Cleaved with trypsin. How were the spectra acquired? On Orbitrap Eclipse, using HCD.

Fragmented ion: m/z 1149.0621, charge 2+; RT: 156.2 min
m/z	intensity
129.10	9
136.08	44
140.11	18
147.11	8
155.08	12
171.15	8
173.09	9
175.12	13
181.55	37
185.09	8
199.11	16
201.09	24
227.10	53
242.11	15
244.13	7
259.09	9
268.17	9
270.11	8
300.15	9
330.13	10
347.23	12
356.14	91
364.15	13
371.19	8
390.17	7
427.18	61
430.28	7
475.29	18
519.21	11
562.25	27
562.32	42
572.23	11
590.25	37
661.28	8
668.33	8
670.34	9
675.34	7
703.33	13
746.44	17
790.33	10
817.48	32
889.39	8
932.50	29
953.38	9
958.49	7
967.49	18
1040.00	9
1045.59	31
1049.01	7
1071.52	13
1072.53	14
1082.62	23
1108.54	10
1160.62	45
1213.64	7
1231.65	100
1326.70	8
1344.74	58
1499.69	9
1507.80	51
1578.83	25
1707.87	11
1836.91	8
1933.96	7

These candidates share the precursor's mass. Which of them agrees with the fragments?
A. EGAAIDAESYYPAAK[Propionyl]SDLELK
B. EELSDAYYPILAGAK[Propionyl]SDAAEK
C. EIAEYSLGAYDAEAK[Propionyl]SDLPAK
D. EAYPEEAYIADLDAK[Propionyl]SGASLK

D
Matched b and y ions by option: 1 for A, 2 for B, 1 for C and 23 for D.

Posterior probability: 90%
Fragment annotation:
129.10  y1-H2O
136.08  Imm-Y
147.11  y1
173.09  a2
199.11  int PE-CO
201.09  b2
227.10  int PE
259.09  int EE
300.15  int IAD
330.13  int EEA
347.23  y3
356.14  int PEE
364.15  b3
371.19  int DAK[Propionyl]
390.17  int YPE
427.18  int PEEA
475.29  y5
519.21  int YPEE
562.25  a5
562.32  y6
572.23  b5-H2O
590.25  b5
703.33  int PEEAYI
746.44  y7
790.33  b7
817.48  y8
932.50  y9
953.38  b8
958.49  y18-H2O++
967.49  y18++
1045.59  y10
1049.01  y19++
1160.62  y11
1213.64  y12-H2O
1231.65  y12
1344.74  y13
1507.80  y14
1578.83  y15
1707.87  y16
1836.91  y17
1933.96  y18